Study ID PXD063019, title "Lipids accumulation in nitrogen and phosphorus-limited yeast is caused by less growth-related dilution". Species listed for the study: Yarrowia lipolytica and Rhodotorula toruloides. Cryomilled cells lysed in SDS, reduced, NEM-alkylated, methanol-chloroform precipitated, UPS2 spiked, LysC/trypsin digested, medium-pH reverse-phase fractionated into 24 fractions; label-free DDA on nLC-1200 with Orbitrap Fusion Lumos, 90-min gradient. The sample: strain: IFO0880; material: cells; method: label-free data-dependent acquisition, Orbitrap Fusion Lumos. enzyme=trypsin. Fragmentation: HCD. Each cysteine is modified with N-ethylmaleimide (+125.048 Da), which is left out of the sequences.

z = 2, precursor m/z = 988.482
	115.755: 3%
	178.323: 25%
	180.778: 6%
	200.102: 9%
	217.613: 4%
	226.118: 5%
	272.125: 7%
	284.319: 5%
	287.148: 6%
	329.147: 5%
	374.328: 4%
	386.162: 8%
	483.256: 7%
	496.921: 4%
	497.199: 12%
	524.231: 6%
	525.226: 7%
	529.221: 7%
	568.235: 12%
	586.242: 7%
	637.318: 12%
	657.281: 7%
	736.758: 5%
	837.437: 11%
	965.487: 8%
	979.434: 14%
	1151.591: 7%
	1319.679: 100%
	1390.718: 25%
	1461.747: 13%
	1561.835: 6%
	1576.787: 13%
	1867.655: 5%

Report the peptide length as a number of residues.
It has 19 residues.

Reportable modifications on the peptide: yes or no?
No, nothing to report.

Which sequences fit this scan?
EAAQDAAPASVQSILFDDK (99%)

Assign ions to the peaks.
internal-AQ 200.102; b3 272.125; internal-PASVQ 483.256; b5-H2O 497.199; y4 524.231; b6-H2O 568.235; b6 586.242; y5 637.318; b7 657.281; y7 837.437; y8 965.487; y10 1151.591; y12 1319.679; y13 1390.718; y14 1461.747; y15 1576.787

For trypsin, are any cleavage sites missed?
It has none.

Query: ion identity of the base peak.
It is y12 at m/z 1319.679: the last 12 residues (PASVQSILFDDK), charge 1+.

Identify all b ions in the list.
b3, b6 and b7.